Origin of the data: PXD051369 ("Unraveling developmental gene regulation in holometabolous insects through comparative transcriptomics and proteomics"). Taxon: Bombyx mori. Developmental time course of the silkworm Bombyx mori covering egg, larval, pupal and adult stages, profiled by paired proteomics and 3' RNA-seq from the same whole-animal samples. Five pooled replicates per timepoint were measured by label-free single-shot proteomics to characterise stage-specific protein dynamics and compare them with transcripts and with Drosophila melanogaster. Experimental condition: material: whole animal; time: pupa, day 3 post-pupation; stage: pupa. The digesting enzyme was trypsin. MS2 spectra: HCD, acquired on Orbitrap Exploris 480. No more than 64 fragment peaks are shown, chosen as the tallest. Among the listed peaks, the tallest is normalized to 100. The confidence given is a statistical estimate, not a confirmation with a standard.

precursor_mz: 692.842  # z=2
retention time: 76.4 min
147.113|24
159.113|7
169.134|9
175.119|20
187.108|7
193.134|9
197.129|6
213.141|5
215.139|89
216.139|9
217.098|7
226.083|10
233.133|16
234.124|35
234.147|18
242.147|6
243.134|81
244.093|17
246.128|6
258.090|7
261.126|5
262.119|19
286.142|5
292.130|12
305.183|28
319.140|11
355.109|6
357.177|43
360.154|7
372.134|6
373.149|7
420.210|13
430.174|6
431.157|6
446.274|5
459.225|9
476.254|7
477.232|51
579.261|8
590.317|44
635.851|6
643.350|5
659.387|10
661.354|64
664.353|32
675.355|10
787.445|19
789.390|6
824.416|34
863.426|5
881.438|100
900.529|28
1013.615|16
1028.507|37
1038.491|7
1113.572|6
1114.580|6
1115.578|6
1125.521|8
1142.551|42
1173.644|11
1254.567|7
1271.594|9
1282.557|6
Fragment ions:
147.113	y1 +K
234.147	y2 +S
305.183	y3 +A
420.210	y4 +D
477.232	y5 +G
590.317	y6 +L
661.354	y7 +A
824.416	y8 +Y
881.438	y9 +G
1028.507	y10 +F
1142.551	y11 +N
1271.594	y12 +E
243.134	b2 +LE
357.177	b3 +N
459.225	y5-H2O
863.426	y9-H2O
1125.521	y11-NH3
1254.567	y12-NH3
215.139	a2
226.083	int EN-H2O
234.124	int NF-CO
244.093	int EN
262.119	int NF
286.142	int LGD
292.130	int GYA
319.140	int NFG
Possible peptides: {"LENFGYALGDASK": "secure, 99%"}
PTMs: none
Molecular formula: C62H93N15O21
Calculated monoisotopic mass: 1383.6670 Da
Backbone bonds with an ion: 12 of 12
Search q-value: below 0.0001
From protein: protein-serine/threonine phosphatase (101745024, A0A8R2CAB1)
Protein positions: 66-78
Taxon: Bombyx mori
Neutral mass: 1383.669 Da
Stretches of unproven order: none